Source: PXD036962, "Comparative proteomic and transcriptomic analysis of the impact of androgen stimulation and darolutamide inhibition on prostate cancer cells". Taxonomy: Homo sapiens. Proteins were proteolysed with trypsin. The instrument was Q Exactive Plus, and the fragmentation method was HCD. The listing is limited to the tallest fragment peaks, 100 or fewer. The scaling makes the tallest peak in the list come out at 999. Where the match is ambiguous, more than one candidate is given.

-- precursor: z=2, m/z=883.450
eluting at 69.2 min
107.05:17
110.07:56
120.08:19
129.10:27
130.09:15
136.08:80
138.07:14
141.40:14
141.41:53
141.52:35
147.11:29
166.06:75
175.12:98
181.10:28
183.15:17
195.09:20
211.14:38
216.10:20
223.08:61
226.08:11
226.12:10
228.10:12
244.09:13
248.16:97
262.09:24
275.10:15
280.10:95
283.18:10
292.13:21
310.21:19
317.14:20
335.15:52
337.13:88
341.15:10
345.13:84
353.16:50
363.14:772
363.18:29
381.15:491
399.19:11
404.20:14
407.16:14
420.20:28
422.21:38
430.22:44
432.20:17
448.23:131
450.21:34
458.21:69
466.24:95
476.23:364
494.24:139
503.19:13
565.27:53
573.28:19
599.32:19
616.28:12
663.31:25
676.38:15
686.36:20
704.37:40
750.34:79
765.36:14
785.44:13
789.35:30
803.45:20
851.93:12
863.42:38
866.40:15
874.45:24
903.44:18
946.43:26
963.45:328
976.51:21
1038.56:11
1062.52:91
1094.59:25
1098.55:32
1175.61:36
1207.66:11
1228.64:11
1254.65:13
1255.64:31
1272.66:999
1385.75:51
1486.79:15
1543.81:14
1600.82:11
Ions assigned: 175.12 -> y1; 565.27 -> y4; 765.36 -> y6; 866.40 -> y7; 963.45 -> y8; 1062.52 -> y9; 1175.61 -> y10; 1272.66 -> y11; 1385.75 -> y12; 1486.79 -> y13; 1543.81 -> y14; 166.06 -> b1; 223.08 -> b2; 280.10 -> b3; 381.15 -> b4; 494.24 -> b5; 704.37 -> b7; 803.45 -> b8; 946.43 -> y8-NH3; 1254.65 -> y11-H2O; 1255.64 -> y11-NH3; 262.09 -> b3-H2O; 363.14 -> b4-H2O; 476.23 -> b5-H2O; 573.28 -> b6-H2O; 785.44 -> b8-H2O; 138.07 -> a1; 195.09 -> a2; 353.16 -> a4; 466.24 -> a5; 676.38 -> a7; 874.45 -> p-H2O++; 183.15 -> internal-IP-CO; 211.14 -> internal-IP; 216.10 -> internal-GGT; 244.09 -> internal-QD; 310.21 -> internal-PIV; 399.19 -> internal-PTAE; 110.07 -> immonium H; 120.08 -> immonium F
Likeliest peptide: [Formyl]-HGGTIPIVPTAEFQDR
Certainty: 90%
Lower-ranked matches: none in contention
Share of listed intensity explained: 74% | From protein: Glutamate dehydrogenase 1, mitochondrial (GLUD1, P00367) | Location: 481-496 | Taxon: Homo sapiens | Measured neutral mass: 1764.885 Da